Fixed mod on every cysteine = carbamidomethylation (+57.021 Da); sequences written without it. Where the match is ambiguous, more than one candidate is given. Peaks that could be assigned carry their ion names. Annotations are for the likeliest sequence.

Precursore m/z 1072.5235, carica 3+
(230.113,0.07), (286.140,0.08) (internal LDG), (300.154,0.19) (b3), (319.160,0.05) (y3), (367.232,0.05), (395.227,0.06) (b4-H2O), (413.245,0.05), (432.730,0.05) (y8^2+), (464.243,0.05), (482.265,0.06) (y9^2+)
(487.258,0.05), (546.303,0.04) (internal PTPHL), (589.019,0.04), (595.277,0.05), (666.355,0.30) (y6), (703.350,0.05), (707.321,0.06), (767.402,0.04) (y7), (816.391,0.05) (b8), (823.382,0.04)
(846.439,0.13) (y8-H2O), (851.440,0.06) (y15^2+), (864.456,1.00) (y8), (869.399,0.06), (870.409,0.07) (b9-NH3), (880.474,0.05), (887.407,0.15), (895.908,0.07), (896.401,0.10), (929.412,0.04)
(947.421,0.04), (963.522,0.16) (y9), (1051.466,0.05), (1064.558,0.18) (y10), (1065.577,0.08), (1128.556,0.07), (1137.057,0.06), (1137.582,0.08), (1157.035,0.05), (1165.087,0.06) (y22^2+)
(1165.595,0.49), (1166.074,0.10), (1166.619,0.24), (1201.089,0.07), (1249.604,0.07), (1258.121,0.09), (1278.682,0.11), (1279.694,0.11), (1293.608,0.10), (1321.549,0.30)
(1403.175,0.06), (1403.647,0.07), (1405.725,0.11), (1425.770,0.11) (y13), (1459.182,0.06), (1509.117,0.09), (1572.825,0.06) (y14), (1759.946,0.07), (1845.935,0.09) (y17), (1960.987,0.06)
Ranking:
1) EGLLSMANAGPNTNGSQ[Deamidated]FFITTVPTPHLDGK - 50%
2) EGLLSMANAGPNTN[Deamidated]GSQFFITTVPTPHLDGK - 40%
3) EGLLSMANAGPN[Deamidated]TNGSQFFITTVPTPHLDGK - 5%
The fragments leave the site open.
Precursor neutral mass: 3214.549 Da

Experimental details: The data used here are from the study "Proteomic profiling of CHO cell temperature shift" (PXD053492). Sample from Cricetulus griseus. Experimental condition: strain: CHO-K1 (monoclonal antibody producing); material: cells; medium: SFM-II; treatment: temperature shift to 31 °C. Digest: trypsin. Tandem mass spectra were obtained on Orbitrap Eclipse by means of HCD fragmentation.